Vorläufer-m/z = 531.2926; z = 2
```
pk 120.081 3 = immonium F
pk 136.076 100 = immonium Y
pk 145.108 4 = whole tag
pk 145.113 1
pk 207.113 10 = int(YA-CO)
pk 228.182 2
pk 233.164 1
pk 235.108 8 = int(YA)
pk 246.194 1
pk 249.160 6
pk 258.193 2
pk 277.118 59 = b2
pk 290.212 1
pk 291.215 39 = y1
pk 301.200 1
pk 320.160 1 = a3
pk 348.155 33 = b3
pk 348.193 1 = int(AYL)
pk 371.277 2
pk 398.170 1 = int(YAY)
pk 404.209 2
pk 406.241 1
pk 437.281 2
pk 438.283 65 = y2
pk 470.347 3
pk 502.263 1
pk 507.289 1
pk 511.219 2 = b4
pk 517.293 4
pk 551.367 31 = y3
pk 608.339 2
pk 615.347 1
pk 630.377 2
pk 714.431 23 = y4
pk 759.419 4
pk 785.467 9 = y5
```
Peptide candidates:
1) (+42.01)-AYAYLFK(+144.10) [99%]
Modified residues: acetylation on the N-terminus and an iTRAQ 4-plex tag on K7; Theoretical neutral mass: 1060.5715 Da; Share of listed intensity explained: 90%; Cleavages seen: 5 of 6; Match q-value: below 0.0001; Source protein: Ras-related protein Rab-2A (Rab2a, P53994); Residues: 2-8

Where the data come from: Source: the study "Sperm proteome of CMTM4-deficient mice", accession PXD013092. The sample was prepared from Mus musculus. The sample: material: sperm; itraq mix: Cmtm4 knockout and wild type. For digestion, trypsin was used. Recorded on Q Exactive.